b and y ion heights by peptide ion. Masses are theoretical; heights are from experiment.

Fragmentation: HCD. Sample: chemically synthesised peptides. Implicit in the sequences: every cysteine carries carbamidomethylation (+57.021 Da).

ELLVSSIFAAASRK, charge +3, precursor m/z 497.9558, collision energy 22
    243.134 (int. 60) = b2
    356.218 (int. 20) = b3
    375.716 (int. 10) = y7^2
    432.259 (int. 10) = y8^2
    475.775 (int. 70) = y9^2
    519.291 (int. 999) = y10^2
    532.320 (int. 10) = y5
    568.825 (int. 589) = y11^2
    603.357 (int. 20) = y6
    625.367 (int. 400) = y12^2
    681.909 (int. 10) = y13^2
    750.426 (int. 20) = y7

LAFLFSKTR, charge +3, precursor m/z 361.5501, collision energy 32
    175.119 (int. 110) = y1
    185.128 (int. 70) = b2
    246.150 (int. 20) = y4^2
    276.167 (int. 70) = y2
    319.685 (int. 150) = y5^2
    332.197 (int. 50) = b3
    376.227 (int. 110) = y6^2
    404.262 (int. 100) = y3
    449.761 (int. 40) = y7^2
    485.279 (int. 20) = y8^2
    491.294 (int. 589) = y4
    638.362 (int. 999) = y5
    751.446 (int. 400) = y6
    898.515 (int. 20) = y7

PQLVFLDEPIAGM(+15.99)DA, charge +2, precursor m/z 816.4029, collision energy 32
    205.082 (int. 130) = y2
    226.119 (int. 729) = b2
    339.203 (int. 999) = b3
    352.117 (int. 320) = y3
    409.139 (int. 250) = y4
    438.271 (int. 649) = b4
    480.176 (int. 380) = y5
    585.340 (int. 370) = b5
    593.260 (int. 40) = y6
    690.313 (int. 669) = y7
    698.424 (int. 220) = b6
    813.451 (int. 360) = b7
    819.355 (int. 40) = y8
    942.493 (int. 470) = b8
    1039.546 (int. 60) = b9
    1152.630 (int. 90) = b10
    1223.667 (int. 40) = b11

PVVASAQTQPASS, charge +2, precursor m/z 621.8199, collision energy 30
    106.050 (int. 40) = y1
    193.082 (int. 240) = y2
    197.128 (int. 170) = b2
    264.119 (int. 30) = y3
    296.197 (int. 130) = b3
    361.172 (int. 999) = y4
    367.234 (int. 120) = b4
    454.266 (int. 90) = b5
    489.230 (int. 30) = y5
    525.303 (int. 110) = b6
    590.278 (int. 10) = y6
    653.362 (int. 260) = b7
    754.409 (int. 100) = b8
    882.468 (int. 370) = b9
    1050.558 (int. 30) = b11

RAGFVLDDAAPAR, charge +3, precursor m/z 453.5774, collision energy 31
    172.108 (int. 100) = y3^2
    175.119 (int. 270) = y1
    207.627 (int. 20) = y4^2
    246.156 (int. 40) = y2
    285.167 (int. 20) = b3
    322.698 (int. 30) = b6^2
    343.209 (int. 619) = y3
    414.246 (int. 420) = y4
    432.235 (int. 370) = b4
    485.283 (int. 400) = y5
    531.304 (int. 999) = b5
    592.807 (int. 10) = b12^2
    600.310 (int. 340) = y6
    644.388 (int. 210) = b6
    715.337 (int. 410) = y7
    759.415 (int. 120) = b7
    828.421 (int. 60) = y8
    874.442 (int. 240) = b8
    945.479 (int. 70) = b9

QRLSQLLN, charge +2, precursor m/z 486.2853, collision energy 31
    133.061 (int. 549) = y1
    246.145 (int. 160) = y2
    285.167 (int. 40) = b2
    307.174 (int. 100) = b5^2
    363.716 (int. 50) = b6^2
    398.251 (int. 20) = b3
    485.283 (int. 60) = b4
    613.342 (int. 719) = b5
    726.426 (int. 999) = b6
    839.510 (int. 350) = b7

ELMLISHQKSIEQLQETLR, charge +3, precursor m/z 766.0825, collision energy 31
    175.119 (int. 510) = y1
    243.134 (int. 999) = b2
    288.203 (int. 96) = y2
    374.174 (int. 606) = b3
    389.251 (int. 223) = y3
    487.258 (int. 255) = b4
    518.293 (int. 319) = y4
    584.313 (int. 117) = b10^2
    646.352 (int. 563) = y5
    705.376 (int. 85) = b12^2
    736.907 (int. 106) = y12^2
    759.436 (int. 531) = y6
    769.406 (int. 106) = b13^2
    805.436 (int. 340) = y13^2
    848.952 (int. 755) = y14^2
    887.495 (int. 425) = y7
    905.495 (int. 786) = y15^2
    952.492 (int. 117) = b8
    962.037 (int. 393) = y16^2
    1016.537 (int. 521) = y8
    1027.557 (int. 701) = y17^2
    1129.621 (int. 170) = y9
    1216.653 (int. 351) = y10
    1344.748 (int. 234) = y11
    1472.807 (int. 128) = y12

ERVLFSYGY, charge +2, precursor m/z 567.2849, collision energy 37
    182.081 (int. 999) = y1
    239.103 (int. 599) = y2
    286.151 (int. 140) = b2
    385.219 (int. 80) = b3
    402.166 (int. 30) = y3
    498.303 (int. 210) = b4
    645.372 (int. 270) = b5
    732.404 (int. 579) = b6
    895.467 (int. 170) = b7
    952.489 (int. 270) = b8

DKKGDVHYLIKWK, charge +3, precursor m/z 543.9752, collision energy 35
    147.113 (int. 999) = y1
    244.129 (int. 250) = b2
    333.192 (int. 679) = y2
    372.224 (int. 110) = b3
    390.704 (int. 320) = b7^2
    425.763 (int. 50) = y6^2
    429.246 (int. 90) = b4
    461.287 (int. 210) = y3
    472.235 (int. 160) = b8^2
    494.292 (int. 420) = y7^2
    528.777 (int. 140) = b9^2
    543.827 (int. 659) = y8^2
    574.371 (int. 190) = y4
    585.319 (int. 40) = b10^2
    629.851 (int. 290) = y10^2
    643.341 (int. 60) = b6
    687.455 (int. 230) = y5
    693.898 (int. 430) = y11^2
    742.406 (int. 80) = b12^2
    780.400 (int. 70) = b7
    850.519 (int. 370) = y6
    987.577 (int. 80) = y7
    1056.547 (int. 40) = b9
    1258.694 (int. 40) = y10

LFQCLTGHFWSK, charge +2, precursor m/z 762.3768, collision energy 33
    147.113 (int. 230) = y1
    234.145 (int. 390) = y2
    261.160 (int. 300) = b2
    389.218 (int. 200) = b3
    420.224 (int. 250) = y3
    567.293 (int. 230) = y4
    632.301 (int. 110) = y10^2
    689.324 (int. 60) = b11^2
    704.352 (int. 150) = y5
    705.835 (int. 110) = y11^2
    761.373 (int. 280) = y6
    763.381 (int. 999) = b6
    862.421 (int. 410) = y7
    957.461 (int. 120) = b8
    975.505 (int. 250) = y8
    1104.530 (int. 70) = b9
    1135.535 (int. 380) = y9
    1377.641 (int. 40) = b11

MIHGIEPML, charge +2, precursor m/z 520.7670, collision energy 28
    132.102 (int. 491) = y1
    263.142 (int. 105) = y2
    341.173 (int. 53) = b6^2
    360.195 (int. 228) = y3
    382.191 (int. 105) = b3
    389.699 (int. 999) = b7^2
    439.212 (int. 123) = b4
    455.220 (int. 53) = b8^2
    552.296 (int. 228) = b5
    681.339 (int. 666) = b6
    778.392 (int. 210) = b7
    909.432 (int. 438) = b8

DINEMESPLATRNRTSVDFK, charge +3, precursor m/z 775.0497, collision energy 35
    147.113 (int. 999) = y1
    229.118 (int. 622) = b2
    294.181 (int. 905) = y2
    343.161 (int. 339) = b3
    409.208 (int. 94) = y3
    472.204 (int. 207) = b4
    508.277 (int. 38) = y4
    595.309 (int. 38) = y5
    752.915 (int. 302) = y13^2
    796.431 (int. 641) = y14^2
    852.457 (int. 264) = y7
    860.952 (int. 565) = y15^2
    926.473 (int. 867) = y16^2
    957.971 (int. 170) = b17^2
    990.994 (int. 415) = y17^2
    1015.484 (int. 320) = b18^2
    1048.016 (int. 811) = y18^2